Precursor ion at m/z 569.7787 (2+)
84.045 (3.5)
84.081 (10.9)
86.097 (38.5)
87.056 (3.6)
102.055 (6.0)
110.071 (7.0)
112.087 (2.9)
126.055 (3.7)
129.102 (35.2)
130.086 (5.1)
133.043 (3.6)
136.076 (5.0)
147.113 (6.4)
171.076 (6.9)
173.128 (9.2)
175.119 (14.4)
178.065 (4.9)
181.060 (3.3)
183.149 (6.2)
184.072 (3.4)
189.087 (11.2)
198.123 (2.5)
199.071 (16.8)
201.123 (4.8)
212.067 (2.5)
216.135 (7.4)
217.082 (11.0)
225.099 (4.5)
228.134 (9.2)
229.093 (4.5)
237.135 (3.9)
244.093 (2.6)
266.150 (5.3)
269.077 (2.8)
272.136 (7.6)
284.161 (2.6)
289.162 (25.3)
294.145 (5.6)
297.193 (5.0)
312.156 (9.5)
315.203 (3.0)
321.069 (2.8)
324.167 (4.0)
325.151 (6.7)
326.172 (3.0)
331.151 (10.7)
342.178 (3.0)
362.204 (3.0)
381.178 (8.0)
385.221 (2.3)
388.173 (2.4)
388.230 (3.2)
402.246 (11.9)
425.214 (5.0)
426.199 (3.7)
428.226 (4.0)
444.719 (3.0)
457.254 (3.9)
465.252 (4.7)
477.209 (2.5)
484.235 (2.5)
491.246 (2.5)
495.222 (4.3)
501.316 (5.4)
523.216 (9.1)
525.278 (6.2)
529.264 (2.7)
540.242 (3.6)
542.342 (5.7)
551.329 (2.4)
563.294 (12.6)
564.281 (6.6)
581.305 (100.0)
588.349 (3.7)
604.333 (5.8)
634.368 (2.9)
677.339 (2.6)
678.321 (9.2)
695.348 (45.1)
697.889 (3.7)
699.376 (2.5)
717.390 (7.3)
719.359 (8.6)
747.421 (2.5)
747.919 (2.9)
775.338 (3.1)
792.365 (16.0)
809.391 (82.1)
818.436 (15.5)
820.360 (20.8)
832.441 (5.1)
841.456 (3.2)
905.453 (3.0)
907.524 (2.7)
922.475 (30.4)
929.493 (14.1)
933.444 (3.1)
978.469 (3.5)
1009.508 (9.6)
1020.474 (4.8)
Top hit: [Acetyl]-SNISRYSNR
How sure: 90%
PTMs: acetylation on the N-terminus
Calculated monoisotopic mass: 1137.5527 Da
Error: -8.6 ppm
Bond coverage: 3 of 8
Identified fragments: imm. L/I 86.097; imm. N 87.056; a1 102.055; imm. R-NH3 112.087; imm. Y 136.076; y1 175.119; b2 244.093; y2-NH3 272.136; y2 289.162; b4-H2O 426.199

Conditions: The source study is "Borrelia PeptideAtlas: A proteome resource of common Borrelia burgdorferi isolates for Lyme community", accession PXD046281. Sample source (organism): Borreliella burgdorferi. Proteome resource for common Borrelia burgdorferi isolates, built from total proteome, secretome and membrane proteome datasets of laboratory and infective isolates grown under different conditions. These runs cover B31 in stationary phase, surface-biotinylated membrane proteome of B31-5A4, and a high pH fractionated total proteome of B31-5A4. Experimental condition: run type: fraction series; strain: B31-5A4; extract: total proteome, high pH reversed-phase fractionation; fraction: fraction 13.